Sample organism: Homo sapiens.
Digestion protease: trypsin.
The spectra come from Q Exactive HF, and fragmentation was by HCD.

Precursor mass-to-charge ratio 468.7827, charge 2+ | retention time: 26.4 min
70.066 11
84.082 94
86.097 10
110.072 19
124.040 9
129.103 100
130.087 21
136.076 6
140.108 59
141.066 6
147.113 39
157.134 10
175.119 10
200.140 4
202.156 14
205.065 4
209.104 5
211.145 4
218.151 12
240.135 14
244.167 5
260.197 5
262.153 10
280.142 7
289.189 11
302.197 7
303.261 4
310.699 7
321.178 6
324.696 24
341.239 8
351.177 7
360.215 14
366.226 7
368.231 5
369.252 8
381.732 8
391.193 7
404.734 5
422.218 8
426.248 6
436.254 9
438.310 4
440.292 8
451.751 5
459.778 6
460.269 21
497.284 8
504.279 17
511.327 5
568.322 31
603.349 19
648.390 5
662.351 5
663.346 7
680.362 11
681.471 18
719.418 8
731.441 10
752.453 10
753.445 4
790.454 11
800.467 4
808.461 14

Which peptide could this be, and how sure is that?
{"KKQEYLK": "90%"}

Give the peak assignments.
84.082,Imm-K-NH3
86.097,Imm-L/I
129.103,y1-H2O
130.087,y1-NH3
136.076,Imm-Y
147.113,y1
260.197,y2
368.231,b3-NH3
404.734,y6²⁺
459.778,p-H2O²⁺
460.269,p-NH3²⁺
662.351,y5-H2O
680.362,y5
790.454,b6
808.461,y6

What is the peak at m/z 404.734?
The signal at m/z 404.734 is annotated y6²⁺: the last 6 residues (KQEYLK), charge 2+.

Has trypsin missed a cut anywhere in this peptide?
The sequence shows 2: after K1 and K2.